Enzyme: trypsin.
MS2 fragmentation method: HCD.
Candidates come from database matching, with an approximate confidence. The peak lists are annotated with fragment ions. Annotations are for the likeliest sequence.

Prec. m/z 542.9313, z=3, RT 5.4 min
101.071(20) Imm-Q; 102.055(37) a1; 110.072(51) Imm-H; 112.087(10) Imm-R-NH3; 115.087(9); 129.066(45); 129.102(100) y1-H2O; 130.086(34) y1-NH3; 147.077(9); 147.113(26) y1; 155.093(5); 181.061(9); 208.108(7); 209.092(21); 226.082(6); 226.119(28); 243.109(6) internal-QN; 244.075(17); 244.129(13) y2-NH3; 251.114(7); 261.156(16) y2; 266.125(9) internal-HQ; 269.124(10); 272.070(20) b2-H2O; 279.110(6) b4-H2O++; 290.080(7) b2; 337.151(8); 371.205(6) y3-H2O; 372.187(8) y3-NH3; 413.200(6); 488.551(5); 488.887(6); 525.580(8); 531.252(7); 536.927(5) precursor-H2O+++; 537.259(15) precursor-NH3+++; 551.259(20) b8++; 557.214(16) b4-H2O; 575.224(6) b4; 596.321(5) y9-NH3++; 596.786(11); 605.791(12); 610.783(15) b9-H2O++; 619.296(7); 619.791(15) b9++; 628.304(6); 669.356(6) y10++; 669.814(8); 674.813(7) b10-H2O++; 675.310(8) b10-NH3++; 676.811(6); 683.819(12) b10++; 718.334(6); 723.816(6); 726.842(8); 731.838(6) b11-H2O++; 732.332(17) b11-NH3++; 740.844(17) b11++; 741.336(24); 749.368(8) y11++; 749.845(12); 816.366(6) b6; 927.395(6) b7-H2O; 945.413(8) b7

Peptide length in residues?
The peptide has 12 residues.

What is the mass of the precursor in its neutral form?
The calculation (m/z − 1.00728) × 3 returns 1625.772 Da.

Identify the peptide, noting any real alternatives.
EC(cam)ERLQERHQNK (confidence 99%)